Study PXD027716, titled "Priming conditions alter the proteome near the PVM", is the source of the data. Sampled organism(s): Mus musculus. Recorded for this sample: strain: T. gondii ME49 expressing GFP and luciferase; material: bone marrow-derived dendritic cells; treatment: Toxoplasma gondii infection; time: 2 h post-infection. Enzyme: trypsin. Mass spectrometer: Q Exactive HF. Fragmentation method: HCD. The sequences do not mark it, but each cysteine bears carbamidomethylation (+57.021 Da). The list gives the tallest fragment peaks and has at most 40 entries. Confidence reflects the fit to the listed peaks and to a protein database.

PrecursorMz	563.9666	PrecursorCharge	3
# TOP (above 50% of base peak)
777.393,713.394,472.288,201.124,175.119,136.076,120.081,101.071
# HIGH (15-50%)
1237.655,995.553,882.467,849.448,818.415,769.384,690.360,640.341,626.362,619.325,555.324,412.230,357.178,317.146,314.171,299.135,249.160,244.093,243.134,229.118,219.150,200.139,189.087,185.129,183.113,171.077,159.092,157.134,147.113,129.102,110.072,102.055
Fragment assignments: 175.119 = y1, 472.288 = y4, 619.325 = y5, 690.360 = y6, 777.393 = y7, 189.087 = b2, 317.146 = b3, 555.324 = y5-CH4SO, 626.362 = y6-CH4SO, 713.394 = y7-CH4SO, 171.077 = b2-H2O, 299.135 = b3-H2O, 314.171 = internal ALE, 101.071 = Q immonium, 102.055 = E immonium
Interpretation: STQVALEALSAM(+15.99)PTVR 90%
PTMs: oxidation on M12 | Intensity explained: 41% | Source protein: Antigen peptide transporter 1 (Tap1, P21958) | Residues: 339-354 | Residues whose order the peaks leave open: S1-T2, V4-L9, P13-V15